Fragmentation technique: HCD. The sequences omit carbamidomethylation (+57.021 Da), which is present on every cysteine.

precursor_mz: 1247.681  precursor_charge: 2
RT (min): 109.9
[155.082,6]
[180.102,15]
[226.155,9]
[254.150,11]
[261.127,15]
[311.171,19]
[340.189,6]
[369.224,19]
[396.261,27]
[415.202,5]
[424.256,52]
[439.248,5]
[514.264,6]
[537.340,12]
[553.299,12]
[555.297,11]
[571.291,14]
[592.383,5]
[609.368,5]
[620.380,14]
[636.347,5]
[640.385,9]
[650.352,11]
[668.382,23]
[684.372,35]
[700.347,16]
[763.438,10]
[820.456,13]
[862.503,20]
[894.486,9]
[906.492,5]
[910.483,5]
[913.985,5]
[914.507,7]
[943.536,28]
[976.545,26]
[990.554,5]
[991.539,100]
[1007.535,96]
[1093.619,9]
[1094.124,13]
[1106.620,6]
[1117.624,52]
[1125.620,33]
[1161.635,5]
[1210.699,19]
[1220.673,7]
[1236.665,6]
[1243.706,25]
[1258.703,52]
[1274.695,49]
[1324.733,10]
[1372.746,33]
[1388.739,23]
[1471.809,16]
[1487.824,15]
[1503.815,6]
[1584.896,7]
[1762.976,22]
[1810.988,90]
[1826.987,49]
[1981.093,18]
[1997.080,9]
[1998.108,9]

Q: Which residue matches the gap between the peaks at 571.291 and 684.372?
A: The distance between the peaks is 113.081, which fits the residue mass of leucine or isoleucine (L/I), 113.084.

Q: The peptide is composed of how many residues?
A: 24 residues.

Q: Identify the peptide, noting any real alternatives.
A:
1) IM[Oxidation]PGVGLPELVNPGLPPLPSMPPR, probability 99%

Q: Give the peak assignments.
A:
254.150  int(PGV)
261.127  b2
311.171  int(VNP)
340.189  int(LPE)
369.224  y3
415.202  b4
424.256  int(LVNP)
514.264  b5
553.299  int(PELVN)
571.291  b6
620.380  b7-CH4SO
650.352  int(PELVNP)
684.372  b7
894.486  y8
910.483  b9
991.539  y9
1117.624  y22^2+
1161.635  y11
1236.665  b12
1258.703  y12
1372.746  y13
1471.809  y14
1503.815  b15
1584.896  y15
1810.988  b18
1981.093  y19

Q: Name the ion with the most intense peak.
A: The peak at m/z 991.539 is y9: the last 9 residues (PPLPSMPPR), charge 1+.

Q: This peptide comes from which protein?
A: Golgi reassembly-stacking protein 2 (GORASP2, Q9H8Y8), residues 327 to 350.